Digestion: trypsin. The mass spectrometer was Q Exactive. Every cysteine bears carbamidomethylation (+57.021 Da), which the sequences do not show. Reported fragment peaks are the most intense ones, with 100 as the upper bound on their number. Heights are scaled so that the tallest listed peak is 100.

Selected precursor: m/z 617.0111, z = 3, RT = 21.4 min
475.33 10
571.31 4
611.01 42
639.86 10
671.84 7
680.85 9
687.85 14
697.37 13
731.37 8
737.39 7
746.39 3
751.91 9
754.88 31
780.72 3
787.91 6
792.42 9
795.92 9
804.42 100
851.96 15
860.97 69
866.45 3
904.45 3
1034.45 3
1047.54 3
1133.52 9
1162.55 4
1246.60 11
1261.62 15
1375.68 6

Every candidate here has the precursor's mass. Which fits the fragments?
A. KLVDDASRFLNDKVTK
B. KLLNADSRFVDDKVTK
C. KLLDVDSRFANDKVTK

Option A.

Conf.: 99%
Peak labels: 475.33 -> y4, 571.31 -> b5, 611.01 -> precursor-H2O^3, 639.86 -> y11^2, 687.85 -> b12^2, 697.37 -> y12^2, 746.39 -> y13-NH3^2, 751.91 -> b13^2, 754.88 -> y13^2, 792.42 -> b14-H2O^2, 795.92 -> y14-NH3^2, 804.42 -> y14^2, 851.96 -> b15^2, 860.97 -> y15^2